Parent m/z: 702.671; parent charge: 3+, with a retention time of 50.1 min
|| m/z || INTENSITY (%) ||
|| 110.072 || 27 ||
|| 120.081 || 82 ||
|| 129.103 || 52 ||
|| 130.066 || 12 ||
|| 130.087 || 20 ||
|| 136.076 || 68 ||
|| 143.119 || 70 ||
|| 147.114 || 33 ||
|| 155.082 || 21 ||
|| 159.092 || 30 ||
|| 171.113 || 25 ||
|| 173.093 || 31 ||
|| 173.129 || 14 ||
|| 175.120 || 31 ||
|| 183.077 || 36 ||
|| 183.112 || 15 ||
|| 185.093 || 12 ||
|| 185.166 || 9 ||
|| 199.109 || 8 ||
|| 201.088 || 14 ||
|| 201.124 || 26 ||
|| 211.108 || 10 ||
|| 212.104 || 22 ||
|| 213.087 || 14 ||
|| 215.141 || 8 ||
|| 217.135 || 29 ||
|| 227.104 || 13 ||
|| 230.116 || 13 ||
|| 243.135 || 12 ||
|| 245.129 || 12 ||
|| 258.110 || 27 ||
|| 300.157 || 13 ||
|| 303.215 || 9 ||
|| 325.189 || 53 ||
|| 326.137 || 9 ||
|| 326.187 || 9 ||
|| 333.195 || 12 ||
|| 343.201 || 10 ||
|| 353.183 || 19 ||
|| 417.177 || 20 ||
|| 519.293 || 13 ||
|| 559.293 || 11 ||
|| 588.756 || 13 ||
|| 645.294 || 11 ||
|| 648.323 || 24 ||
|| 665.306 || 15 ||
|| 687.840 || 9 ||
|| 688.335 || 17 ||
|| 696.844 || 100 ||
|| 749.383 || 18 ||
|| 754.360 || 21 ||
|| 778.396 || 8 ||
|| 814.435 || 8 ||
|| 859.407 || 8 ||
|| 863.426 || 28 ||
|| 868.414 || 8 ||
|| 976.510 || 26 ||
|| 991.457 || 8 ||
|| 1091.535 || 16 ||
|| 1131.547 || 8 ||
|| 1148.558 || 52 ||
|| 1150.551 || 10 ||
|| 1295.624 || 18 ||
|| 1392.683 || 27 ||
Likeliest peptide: EAGIEVDPFGDLNTESERK
Confidence: firm
Other contenders: none
PTMs: none
Formula: C89H140N24O35
Calculated mass: 2104.9913 Da
Matched intensity: 64%
Fragment assignments:
mz,ion
120.081,imm. F
129.103,y1-H2O
130.087,y1-NH3
143.119,GI-CO internal
147.114,y1
171.113,GI internal
173.093,a2
183.077,b2-H2O
185.093,DP-CO internal
201.088,b2
213.087,DP internal
215.141,IE-CO internal
217.135,PF-CO internal
230.116,a3
243.135,IE internal
245.129,PF internal
258.110,b3
300.157,GIE internal
303.215,y2
353.183,b4-H2O
417.177,DPFG internal
519.293,y4
687.840,y12-H2O²⁺
688.335,y12-NH3²⁺
696.844,y12²⁺
749.383,y6
754.360,y13²⁺
859.407,y15-H2O²⁺
863.426,y7
868.414,y15²⁺
976.510,y8
1091.535,y9
1148.558,y10
1295.624,y11
1392.683,y12

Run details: Proteolytic enzyme: trypsin. Fragmentation by HCD.